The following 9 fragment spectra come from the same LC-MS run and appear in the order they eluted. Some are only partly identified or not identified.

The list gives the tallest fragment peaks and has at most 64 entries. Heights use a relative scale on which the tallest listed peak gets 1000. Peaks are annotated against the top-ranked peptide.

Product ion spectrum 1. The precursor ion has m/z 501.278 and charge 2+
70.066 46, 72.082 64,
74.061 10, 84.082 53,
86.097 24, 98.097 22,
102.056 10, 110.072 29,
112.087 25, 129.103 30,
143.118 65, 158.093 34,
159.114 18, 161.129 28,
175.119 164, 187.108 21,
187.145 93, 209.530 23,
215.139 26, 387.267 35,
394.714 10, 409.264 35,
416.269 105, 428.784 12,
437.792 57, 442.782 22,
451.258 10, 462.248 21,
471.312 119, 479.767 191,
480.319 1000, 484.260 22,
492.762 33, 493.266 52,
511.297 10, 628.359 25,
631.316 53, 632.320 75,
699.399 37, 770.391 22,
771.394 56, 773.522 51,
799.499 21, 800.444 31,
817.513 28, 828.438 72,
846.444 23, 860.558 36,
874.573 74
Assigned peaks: {"y1": 175.12, "y6": 631.32, "b2": 215.14, "y1-17": 158.09, "y7-17": 770.39, "a1": 74.06, "a2": 187.15, "precursor-17^2+": 492.76, "imm. L/I": 86.10, "imm. E": 102.06, "imm. R-17": 112.09}
Proposed sequence: TLRGQAAER [90%]
Monoisotopic mass: 1000.5414 Da
Neutral mass: 1000.541 Da

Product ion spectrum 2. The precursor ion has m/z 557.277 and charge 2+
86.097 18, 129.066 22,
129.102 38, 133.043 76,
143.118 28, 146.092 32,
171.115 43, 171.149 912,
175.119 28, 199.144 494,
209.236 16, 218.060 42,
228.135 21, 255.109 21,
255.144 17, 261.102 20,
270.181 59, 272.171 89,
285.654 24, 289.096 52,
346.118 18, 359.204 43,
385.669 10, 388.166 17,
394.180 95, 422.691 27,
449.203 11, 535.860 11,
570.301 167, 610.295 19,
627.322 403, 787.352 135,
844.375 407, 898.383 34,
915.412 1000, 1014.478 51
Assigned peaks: {"y1": 175.12, "y2": 272.17, "y3": 359.20, "y5": 570.30, "y5^2+": 285.65, "y6": 627.32, "y7": 787.35, "y7^2+": 394.18, "y8": 844.38, "y8^2+": 422.69, "y9": 915.41, "y10": 1014.48, "b2": 199.14, "b3": 270.18, "y2-17": 255.14, "y6-17": 610.30, "y7-17^2+": 385.67, "y9-17": 898.38, "y9-18^2+": 449.20, "a2": 171.15, "internal AG": 129.07, "internal VA-28": 143.12, "internal VA": 171.12, "internal GC(+57.02)": 218.06, "internal VAG": 228.14, "internal AGC(+57.02)": 289.10, "internal AGC(+57.02)G": 346.12, "internal VAGC(+57.02)": 388.17, "imm. C(cam)": 133.04}
Proposed sequence: VVAGC(+57.02)GPNSPR [99%]
Monoisotopic mass: 1112.5397 Da
Neutral mass: 1112.539 Da

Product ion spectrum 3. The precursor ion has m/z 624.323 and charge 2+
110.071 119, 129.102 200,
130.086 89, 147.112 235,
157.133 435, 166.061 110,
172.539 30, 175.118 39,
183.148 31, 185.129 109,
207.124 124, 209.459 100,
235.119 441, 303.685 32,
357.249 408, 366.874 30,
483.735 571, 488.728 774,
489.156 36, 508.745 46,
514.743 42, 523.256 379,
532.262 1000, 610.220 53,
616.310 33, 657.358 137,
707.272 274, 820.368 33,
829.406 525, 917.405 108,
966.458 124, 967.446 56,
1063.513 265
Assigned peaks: {"y1": 147.11, "y3": 357.25, "y6": 657.36, "y8": 829.41, "y9": 966.46, "y9^2+": 483.74, "y10": 1063.51, "y10^2+": 532.26, "b2": 185.13, "y1-18": 129.10, "y1-17": 130.09, "y10-18^2+": 523.26, "a2": 157.13, "internal PH-28": 207.12, "internal PH": 235.12, "imm. H": 110.07}
Proposed sequence: AIPHGDNGEPIK [99%]
Monoisotopic mass: 1246.6306 Da
Neutral mass: 1246.631 Da

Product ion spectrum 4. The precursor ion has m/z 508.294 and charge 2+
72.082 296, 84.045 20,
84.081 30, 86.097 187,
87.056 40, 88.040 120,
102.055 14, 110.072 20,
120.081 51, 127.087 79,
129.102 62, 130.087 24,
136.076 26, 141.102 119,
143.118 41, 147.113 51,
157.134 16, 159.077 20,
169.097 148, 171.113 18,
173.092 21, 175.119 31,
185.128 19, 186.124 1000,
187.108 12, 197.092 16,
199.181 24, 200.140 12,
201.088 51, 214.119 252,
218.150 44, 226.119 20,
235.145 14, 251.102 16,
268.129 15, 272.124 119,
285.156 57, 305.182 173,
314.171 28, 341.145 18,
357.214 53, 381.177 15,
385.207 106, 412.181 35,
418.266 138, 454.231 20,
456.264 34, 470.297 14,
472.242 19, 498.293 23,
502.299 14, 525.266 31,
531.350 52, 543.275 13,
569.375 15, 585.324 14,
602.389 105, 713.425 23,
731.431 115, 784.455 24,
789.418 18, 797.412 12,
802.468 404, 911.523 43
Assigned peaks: {"y1": 147.11, "y2": 218.15, "y3": 305.18, "y4": 418.27, "y5": 531.35, "y6": 602.39, "y7": 731.43, "y8": 802.47, "b2": 214.12, "b3": 285.16, "y1-18": 129.10, "y1-17": 130.09, "y2-18": 200.14, "y7-18": 713.43, "y7-18^2+": 357.21, "y8-18": 784.46, "b2-17": 197.09, "b3-17": 268.13, "a1": 87.06, "a2": 186.12, "internal VA-28": 143.12, "internal AI-28": 157.13, "internal SA": 159.08, "internal VA": 171.11, "internal AE-28": 173.09, "internal AI": 185.13, "internal AE": 201.09, "internal AEA": 272.12, "internal EAI": 314.17, "internal AEAI": 385.21, "imm. V": 72.08, "imm. E-18": 84.05, "imm. K-17": 84.08, "imm. L/I": 86.10, "imm. E": 102.06}
Proposed sequence: NVAEAIISAK [99%]
Monoisotopic mass: 1014.5710 Da
Neutral mass: 1014.573 Da

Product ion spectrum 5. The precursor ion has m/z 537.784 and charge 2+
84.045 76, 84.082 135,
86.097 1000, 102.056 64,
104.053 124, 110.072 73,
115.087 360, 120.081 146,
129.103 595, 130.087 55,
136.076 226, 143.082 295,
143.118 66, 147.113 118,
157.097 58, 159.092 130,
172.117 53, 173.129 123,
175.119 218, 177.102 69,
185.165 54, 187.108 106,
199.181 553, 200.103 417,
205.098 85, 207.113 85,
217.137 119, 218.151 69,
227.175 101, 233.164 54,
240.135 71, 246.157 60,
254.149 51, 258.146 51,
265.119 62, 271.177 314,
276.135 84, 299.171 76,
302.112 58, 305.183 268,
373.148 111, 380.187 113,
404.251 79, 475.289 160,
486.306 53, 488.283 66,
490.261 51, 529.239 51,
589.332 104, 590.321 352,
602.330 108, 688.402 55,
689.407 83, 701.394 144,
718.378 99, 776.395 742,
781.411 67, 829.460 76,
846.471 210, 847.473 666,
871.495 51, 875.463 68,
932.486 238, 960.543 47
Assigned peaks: {"y1": 147.11, "y2": 218.15, "y3": 305.18, "y4": 404.25, "y5": 475.29, "y6": 590.32, "y7": 776.40, "y8": 875.46, "y9": 932.49, "b2": 143.08, "b3": 200.10, "b4": 299.17, "y1-18": 129.10, "y1-17": 130.09, "y7-17^2+": 380.19, "a2": 115.09, "a4": 271.18, "internal AVS-18": 240.14, "internal AVS": 258.15, "internal WDA": 373.15, "imm. K-17": 84.08, "imm. W": 159.09}
Proposed sequence: AAGVWDAVSAK [99%]
Monoisotopic mass: 1073.5506 Da
Neutral mass: 1073.553 Da
Likely also present: LIGTVVSVER, charge 2, m/z 536.82; its peaks: y1 175.12, b2 227.18, y4 490.26, y5 589.33, y6 688.40, y8 846.47

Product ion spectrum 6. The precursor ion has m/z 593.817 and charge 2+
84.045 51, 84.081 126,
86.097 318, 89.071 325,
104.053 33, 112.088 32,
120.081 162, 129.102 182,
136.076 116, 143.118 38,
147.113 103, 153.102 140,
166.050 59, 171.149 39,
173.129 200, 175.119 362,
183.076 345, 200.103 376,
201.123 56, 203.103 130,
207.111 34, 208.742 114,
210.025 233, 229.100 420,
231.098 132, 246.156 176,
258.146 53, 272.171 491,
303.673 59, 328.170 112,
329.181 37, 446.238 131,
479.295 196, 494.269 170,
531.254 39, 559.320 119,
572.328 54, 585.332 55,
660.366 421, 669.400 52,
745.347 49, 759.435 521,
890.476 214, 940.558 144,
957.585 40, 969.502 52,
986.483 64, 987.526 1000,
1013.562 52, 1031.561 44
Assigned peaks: {"y1": 175.12, "y2": 246.16, "y4": 446.24, "y5": 559.32, "y6": 660.37, "y7": 759.44, "y8": 890.48, "y9": 987.53, "y9^2+": 494.27, "b2": 200.10, "b2-17": 183.08, "internal VT-28": 173.13, "internal VT": 201.12, "internal PM": 229.10, "internal PMV": 328.17, "imm. E-18": 84.05, "imm. L/I": 86.10, "imm. M": 104.05, "imm. R-17": 112.09}
Proposed sequence: AQPMVTLAEAR [99%]
Monoisotopic mass: 1185.6176 Da
Neutral mass: 1185.619 Da

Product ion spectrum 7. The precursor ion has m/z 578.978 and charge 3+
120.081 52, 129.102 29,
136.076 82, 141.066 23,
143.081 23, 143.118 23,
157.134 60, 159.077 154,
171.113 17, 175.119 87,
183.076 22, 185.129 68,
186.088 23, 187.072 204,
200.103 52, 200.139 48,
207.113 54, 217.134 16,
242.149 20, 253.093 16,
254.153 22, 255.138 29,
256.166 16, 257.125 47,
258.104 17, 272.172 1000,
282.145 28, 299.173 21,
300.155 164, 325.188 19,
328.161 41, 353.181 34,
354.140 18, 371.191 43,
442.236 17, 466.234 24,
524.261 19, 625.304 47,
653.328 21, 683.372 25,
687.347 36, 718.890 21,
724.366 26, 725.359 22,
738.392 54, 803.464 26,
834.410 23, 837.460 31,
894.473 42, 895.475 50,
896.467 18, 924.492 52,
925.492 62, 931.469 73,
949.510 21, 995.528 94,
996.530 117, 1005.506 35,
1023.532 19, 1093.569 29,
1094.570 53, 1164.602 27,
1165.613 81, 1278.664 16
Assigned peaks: {"y1": 175.12, "y2": 272.17, "y4": 524.26, "y5": 625.30, "y6": 738.39, "y7": 837.46, "y8": 924.49, "y9": 995.53, "b2": 187.07, "b3": 300.16, "b4": 371.19, "b5": 442.24, "b3-18": 282.15, "b4-18": 353.18, "a2": 159.08, "internal AA": 143.08, "internal GI-28": 143.12, "internal AL-28": 157.13, "internal GI": 171.11, "internal AL": 185.13, "internal QG": 186.09, "internal AQ": 200.10, "internal GIA": 242.15, "internal HD": 253.09, "internal ALA": 256.17, "internal AQG": 257.13, "internal QGI": 299.17, "internal AAQG": 328.16, "internal THD": 354.14, "y9 iso1": 996.53}
Proposed sequence: DALAAQGIASVITHDPR [99%]
Monoisotopic mass: 1733.9060 Da
Neutral mass: 1733.912 Da
Likely also present: NLPFSYYVR, charge 2, m/z 579.80; its peaks: b3 325.19, y5 687.35, y6 834.41, y7 931.47

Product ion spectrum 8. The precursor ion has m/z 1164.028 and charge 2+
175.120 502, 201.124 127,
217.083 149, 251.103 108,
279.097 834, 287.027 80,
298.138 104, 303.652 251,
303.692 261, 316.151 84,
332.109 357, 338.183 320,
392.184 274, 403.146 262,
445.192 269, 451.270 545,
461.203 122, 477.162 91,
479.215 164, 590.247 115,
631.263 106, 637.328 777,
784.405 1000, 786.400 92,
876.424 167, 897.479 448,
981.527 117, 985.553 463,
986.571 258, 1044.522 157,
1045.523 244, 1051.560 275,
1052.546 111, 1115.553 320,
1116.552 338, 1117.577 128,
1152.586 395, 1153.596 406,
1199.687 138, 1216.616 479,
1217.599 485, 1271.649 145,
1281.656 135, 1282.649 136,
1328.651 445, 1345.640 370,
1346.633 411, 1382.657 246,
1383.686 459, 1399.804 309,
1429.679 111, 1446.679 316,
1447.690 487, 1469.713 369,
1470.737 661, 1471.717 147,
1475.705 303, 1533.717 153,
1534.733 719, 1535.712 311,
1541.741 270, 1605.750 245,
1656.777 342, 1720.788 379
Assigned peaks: {"y1": 175.12, "y2": 338.18, "y3": 451.27, "y5": 637.33, "y6": 784.41, "y7": 897.48, "y8": 1044.52, "y9": 1115.55, "y10": 1216.62, "y11": 1345.64, "y12": 1446.68, "y13": 1533.72, "b2": 279.10, "b3": 392.18, "b4": 479.22, "y9-64": 1051.56, "y11-64": 1281.66, "y12-17": 1429.68, "b4-18": 461.20, "b5-18": 590.25, "a2": 251.10, "internal DLS-18": 298.14, "internal DLS": 316.15, "internal SED": 332.11, "internal SEDA": 403.15, "internal DLSE": 445.19, "y9 iso1": 1116.55, "y11-64 iso1": 1282.65, "y11 iso1": 1346.63, "y12 iso1": 1447.69}
Proposed sequence: YDLSEDASTETAM(+15.99)IFGELYR [99%]
Monoisotopic mass: 2326.0311 Da
Neutral mass: 2326.041 Da

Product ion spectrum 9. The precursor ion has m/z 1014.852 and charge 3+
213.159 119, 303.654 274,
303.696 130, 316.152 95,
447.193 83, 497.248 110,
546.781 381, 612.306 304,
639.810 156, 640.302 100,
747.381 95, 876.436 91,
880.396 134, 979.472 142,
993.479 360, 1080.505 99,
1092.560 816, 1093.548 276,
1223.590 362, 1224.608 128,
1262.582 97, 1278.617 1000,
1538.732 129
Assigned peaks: {"y7": 747.38, "y8": 876.44, "y10": 1080.51, "y12": 1278.62, "y12^2+": 639.81, "b9": 880.40, "b10": 993.48, "b11": 1092.56, "b12": 1223.59, "b15": 1538.73, "internal LV": 213.16, "internal LSD": 316.15, "internal MLSD": 447.19}
Proposed sequence: VPPGVDEDALVMLSDILPTGFEC(+57.02)GVLNGK [80%]; PVPGVDEDALVMLSDILPTGFEC(+57.02)GVLNGK [10%]
These differ by one swap of neighbours.
Neutral mass: 3041.534 Da

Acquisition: Organism: Burkholderia sp. H5.7(2011). Two Burkholderia strains isolated from uranium-contaminated soil were grown in microcosms with or without uranyl nitrate to study how they cope with uranium stress. Cell proteomes from treated and untreated cultures at day 1, the time of maximum uranium depletion, were compared by label-free shotgun proteomics alongside genome sequencing. Conditions of this sample: strain: SRS-46; genome: SAMN08567954; material: cells; treatment: untreated (no uranium); dose: 0 µM uranium; time: 1 day; medium: 4 M medium with 0.04% yeast extract. The peptides result from digestion with trypsin. Instrument of acquisition: Q Exactive.